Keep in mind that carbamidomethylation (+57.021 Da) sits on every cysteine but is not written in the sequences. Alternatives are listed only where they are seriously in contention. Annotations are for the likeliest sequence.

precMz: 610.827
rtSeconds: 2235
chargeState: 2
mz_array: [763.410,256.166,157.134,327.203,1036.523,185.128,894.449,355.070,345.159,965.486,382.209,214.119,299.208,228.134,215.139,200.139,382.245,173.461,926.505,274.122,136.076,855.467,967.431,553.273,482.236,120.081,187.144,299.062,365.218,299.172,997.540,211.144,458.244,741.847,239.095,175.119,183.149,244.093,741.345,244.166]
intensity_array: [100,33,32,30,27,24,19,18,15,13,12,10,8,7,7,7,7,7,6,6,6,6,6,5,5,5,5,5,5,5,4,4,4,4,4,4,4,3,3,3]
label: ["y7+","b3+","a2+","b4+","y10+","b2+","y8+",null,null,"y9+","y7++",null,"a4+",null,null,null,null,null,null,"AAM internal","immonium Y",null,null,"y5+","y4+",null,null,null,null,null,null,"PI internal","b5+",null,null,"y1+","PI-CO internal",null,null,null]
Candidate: AIAAMPIAGSYR
P(correct): 0.99
Elemental formula: C54H89N15O15S | Monoisotopic mass: 1219.6383 Da | Intensity explained: 70% | Bond coverage: 7 of 11 | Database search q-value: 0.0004 | Order not shown by the fragments: A1-I2, P6-I7, G9-Y11

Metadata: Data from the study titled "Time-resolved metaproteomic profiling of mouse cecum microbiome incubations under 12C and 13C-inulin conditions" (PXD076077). Digestion of the proteins employed trypsin. The mass spectrometer used was Orbitrap Fusion, with HCD as the fragmentation method.